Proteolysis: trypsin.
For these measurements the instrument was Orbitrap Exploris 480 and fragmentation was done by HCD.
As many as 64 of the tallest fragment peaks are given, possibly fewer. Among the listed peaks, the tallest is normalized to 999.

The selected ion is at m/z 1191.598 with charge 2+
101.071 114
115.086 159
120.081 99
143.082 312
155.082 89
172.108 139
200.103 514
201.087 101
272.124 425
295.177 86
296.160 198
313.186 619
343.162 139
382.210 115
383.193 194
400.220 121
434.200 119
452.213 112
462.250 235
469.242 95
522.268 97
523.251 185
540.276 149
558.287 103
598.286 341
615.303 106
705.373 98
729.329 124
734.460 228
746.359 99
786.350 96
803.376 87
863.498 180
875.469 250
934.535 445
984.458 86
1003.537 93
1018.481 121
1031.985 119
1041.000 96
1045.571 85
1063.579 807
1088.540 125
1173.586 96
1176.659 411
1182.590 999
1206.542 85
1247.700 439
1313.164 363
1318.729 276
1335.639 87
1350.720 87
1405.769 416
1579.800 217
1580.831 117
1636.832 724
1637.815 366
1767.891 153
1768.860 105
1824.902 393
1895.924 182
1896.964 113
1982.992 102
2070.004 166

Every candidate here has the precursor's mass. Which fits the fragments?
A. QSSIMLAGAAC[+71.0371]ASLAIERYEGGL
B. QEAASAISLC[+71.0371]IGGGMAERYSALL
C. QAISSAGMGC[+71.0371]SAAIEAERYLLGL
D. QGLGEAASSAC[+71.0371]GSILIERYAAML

Candidate C. Match counts for b and y ions: 0 for A, 2 for B, 25 for C and 0 for D.

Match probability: 90%
Ions assigned:
- a1, 101.071
- int. AA-CO, 115.086
- int. AA, 143.082
- a2, 172.108
- b2, 200.103
- int. EA, 201.087
- b3-H2O, 295.177
- b3-NH3, 296.160
- b3, 313.186
- b4-H2O, 382.210
- b4-NH3, 383.193
- b4, 400.220
- b5-H2O, 469.242
- b6-H2O, 540.276
- b6, 558.287
- b7-NH3, 598.286
- b7, 615.303
- b8-NH3, 729.329
- y6, 734.460
- b8, 746.359
- b9-NH3, 786.350
- b9, 803.376
- y7, 863.498
- y8, 934.535
- b19²⁺, 984.458
- b20-H2O²⁺, 1031.985
- b20²⁺, 1041.000
- y9-H2O, 1045.571
- y9, 1063.579
- b21-H2O²⁺, 1088.540
- y10, 1176.659
- prec-H2O²⁺, 1182.590
- b13, 1206.542
- y11, 1247.700
- y12, 1318.729
- y13, 1405.769
- y14, 1579.800
- y15, 1636.832
- y16, 1767.891
- y17, 1824.902
- y18, 1895.924
- y19, 1982.992
- y20, 2070.004